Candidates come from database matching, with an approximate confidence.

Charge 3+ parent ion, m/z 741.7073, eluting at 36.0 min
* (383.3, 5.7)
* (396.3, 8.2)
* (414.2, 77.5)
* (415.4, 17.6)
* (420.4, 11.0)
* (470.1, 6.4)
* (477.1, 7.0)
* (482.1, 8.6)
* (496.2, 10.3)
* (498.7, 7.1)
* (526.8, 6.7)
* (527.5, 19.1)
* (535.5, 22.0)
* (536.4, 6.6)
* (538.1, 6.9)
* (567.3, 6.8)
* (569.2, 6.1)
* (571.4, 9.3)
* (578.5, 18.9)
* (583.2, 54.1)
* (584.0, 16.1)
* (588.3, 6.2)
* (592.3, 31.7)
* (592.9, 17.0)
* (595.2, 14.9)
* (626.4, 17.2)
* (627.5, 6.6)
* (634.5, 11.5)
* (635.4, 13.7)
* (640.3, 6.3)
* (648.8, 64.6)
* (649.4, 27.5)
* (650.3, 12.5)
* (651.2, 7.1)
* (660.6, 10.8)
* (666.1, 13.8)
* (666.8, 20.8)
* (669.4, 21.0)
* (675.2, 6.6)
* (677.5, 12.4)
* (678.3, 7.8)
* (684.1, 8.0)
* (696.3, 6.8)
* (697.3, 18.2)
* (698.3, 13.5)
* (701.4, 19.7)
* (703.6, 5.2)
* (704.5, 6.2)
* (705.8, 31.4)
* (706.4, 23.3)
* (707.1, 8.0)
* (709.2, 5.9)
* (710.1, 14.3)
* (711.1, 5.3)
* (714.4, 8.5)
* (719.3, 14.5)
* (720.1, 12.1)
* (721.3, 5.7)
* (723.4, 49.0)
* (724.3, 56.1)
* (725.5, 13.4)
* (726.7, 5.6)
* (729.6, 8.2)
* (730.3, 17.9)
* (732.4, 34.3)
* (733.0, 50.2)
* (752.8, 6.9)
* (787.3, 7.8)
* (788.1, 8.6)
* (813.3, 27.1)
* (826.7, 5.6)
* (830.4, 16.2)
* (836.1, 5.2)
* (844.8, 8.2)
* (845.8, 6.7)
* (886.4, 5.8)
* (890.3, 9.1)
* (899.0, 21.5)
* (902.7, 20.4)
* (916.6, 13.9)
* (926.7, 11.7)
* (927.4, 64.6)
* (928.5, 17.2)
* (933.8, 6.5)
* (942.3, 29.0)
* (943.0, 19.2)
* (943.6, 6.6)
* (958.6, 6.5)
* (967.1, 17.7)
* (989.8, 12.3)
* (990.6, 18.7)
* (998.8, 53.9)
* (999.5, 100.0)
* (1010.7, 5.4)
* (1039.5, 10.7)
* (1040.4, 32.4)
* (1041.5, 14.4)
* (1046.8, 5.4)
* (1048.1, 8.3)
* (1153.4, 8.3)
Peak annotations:
* 592.3 = b11 2+
* 648.8 = b12 2+
* 669.4 = y12 2+
* 701.4 = b6
* 705.8 = b13 2+
* 813.3 = y7
* 830.4 = y15 2+
* 886.4 = b8
* 899.0 = y16 2+
* 902.7 = b16 2+
* 927.4 = y8
* 928.5 = y8 iso1
* 942.3 = y17 2+
* 967.1 = b17 2+
* 998.8 = y18 2+
* 1010.7 = b18 2+
* 1040.4 = y9
* 1041.5 = y9 iso1
* 1153.4 = y10
Match: IILSHHQGPSIINYDDESGK
Reliability: 0.99
Close rivals: none close
Modifications: none; Formula: C97H151N27O33; Calculated mass: 2222.0968 Da; Species: Homo sapiens; Cleavage: one end was not made by the enzyme; Order taken from the database: Q7-G8, P9-S10, Y14-D16, G19-K20

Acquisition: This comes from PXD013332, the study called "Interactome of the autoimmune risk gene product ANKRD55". The sample material stems from Homo sapiens. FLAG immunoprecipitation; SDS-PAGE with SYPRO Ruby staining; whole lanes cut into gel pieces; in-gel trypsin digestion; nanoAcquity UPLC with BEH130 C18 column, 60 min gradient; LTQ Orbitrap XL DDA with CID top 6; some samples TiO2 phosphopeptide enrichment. Conditions of this sample: strain: HEK293; material: cells; genotype: overexpression of FLAG-ANKRD55 isoform 001; extract: total protein extract, FLAG immunoprecipitate; method: nanoLC-MS/MS, LTQ Orbitrap XL, DDA CID. The protein sample was treated with trypsin for digestion. Fragmentation was carried out by CID. Fragment tolerance: 0.5 m/z.